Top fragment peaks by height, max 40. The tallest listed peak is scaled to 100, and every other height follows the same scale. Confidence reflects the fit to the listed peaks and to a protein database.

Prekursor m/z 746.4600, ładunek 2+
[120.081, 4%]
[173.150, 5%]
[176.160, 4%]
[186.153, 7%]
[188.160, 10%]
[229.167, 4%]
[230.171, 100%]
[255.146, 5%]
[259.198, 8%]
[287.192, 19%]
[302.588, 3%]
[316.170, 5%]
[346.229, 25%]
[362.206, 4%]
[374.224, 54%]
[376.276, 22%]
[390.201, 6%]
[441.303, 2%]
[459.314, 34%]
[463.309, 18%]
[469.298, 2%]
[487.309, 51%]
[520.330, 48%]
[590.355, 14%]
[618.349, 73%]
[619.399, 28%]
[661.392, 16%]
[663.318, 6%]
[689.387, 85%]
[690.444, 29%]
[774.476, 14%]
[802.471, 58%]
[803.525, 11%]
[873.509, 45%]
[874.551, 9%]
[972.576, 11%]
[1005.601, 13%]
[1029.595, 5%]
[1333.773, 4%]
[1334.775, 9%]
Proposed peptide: (+229.16)-GSIMALAVGSK(+229.16)
P(correct): 90%
Theoretical neutral mass: 1490.8896 Da
Cleavages seen: 10 of 10
Species: Mus musculus
Order not fixed by the main ion series: none
Fragment matches: tag ion at 230.17 | a1 at 259.20 | b1 at 287.19 | internal IMA at 316.17 | a2 at 346.23 | b2 at 374.22 | y1 at 376.28 | a3 at 459.31 | y2 at 463.31 | b3-H2O at 469.30 | b3 at 487.31 | y3 at 520.33 | a4 at 590.36 | b4 at 618.35 | y4 at 619.40 | a5 at 661.39 | b5 at 689.39 | a6 at 774.48 | b6 at 802.47 | y6 at 803.53 | b7 at 873.51 | y7 at 874.55 | b8 at 972.58 | y8 at 1005.60 | b9 at 1029.60

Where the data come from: The sample comes from Mus musculus. Digestion was done with trypsin. Instrument = Q Exactive HF.